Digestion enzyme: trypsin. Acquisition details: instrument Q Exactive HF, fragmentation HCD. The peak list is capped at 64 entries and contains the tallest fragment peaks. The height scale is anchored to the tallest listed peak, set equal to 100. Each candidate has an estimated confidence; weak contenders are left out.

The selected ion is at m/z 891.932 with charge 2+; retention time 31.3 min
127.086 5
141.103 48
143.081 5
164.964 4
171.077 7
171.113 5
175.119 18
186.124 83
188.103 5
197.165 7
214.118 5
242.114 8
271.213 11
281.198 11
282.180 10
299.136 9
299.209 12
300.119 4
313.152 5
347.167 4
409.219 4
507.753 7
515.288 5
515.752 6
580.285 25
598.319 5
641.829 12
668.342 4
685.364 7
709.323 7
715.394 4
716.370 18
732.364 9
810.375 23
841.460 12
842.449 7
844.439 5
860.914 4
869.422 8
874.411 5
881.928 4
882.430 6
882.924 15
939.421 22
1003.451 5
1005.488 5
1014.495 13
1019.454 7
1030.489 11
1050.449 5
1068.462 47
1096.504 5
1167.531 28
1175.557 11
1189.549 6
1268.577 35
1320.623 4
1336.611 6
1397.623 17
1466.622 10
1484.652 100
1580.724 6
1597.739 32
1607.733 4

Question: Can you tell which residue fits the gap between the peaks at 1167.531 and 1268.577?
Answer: The spacing comes out at 101.046. That corresponds to threonine (T), residue mass 101.048.

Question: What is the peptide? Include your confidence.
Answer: [Carbamidomethyl]-KLSETVEETEGNSFR (85%); something else (15%)

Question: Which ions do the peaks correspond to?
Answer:
1484.652: y13
186.124: b1
1068.462: y9
1268.577: y11
1597.739: y14
1167.531: y10
580.285: y5
810.375: y7
939.421: y8
175.119: y1
1397.623: y12
882.924: parent-H2O++
299.209: b2
281.198: b2-H2O
271.213: a2
282.180: b2-NH3
709.323: y6
1580.724: y14-NH3
844.439: b7
598.319: b5-H2O
1050.449: y9-H2O
515.288: b4
715.394: b6
409.219: y3